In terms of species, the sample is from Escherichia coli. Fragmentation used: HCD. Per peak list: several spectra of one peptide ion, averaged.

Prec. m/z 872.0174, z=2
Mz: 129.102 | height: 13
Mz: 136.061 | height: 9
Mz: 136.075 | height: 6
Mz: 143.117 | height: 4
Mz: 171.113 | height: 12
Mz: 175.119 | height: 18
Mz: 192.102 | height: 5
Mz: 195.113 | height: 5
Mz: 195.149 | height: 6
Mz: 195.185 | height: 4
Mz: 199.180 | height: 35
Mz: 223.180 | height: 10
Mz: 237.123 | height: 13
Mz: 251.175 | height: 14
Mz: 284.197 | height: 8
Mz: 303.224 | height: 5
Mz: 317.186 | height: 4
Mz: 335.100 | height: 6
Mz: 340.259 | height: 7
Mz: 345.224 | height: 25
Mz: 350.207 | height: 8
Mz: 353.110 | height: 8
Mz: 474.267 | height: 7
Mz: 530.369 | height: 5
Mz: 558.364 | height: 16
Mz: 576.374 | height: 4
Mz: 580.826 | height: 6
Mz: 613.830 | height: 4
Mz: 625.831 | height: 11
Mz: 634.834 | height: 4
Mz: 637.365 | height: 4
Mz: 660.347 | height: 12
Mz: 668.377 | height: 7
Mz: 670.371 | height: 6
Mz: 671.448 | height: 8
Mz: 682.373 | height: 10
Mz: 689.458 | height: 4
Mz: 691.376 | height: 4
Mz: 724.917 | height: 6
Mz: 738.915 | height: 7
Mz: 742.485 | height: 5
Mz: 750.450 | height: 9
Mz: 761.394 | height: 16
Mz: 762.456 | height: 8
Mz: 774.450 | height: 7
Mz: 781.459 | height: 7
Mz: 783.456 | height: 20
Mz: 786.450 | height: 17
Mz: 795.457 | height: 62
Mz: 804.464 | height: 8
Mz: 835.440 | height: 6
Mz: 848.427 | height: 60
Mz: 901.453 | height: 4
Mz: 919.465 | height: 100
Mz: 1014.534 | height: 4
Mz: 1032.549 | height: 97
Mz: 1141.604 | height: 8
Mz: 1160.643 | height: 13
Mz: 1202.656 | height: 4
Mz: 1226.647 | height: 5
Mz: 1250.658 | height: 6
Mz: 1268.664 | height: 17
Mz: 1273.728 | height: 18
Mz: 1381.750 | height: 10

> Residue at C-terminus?
R = arginine.

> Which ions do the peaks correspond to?
y1 175.119, y3 345.224, y4 474.267, y5 660.347, y6 761.394, y7 848.427, y8 919.465, y9 1032.549, y10 1160.643, y10(2+) 580.826, y11 1273.728, y11(2+) 637.365, y13(2+) 750.450, y8-18 901.453, y9-18 1014.534, GI-28 internal 143.117, GI internal 171.113, ILI internal 340.259

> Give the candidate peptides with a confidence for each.
SRILIKLASTWEGIR
Estimated confidence: near certain
Not ruled out: -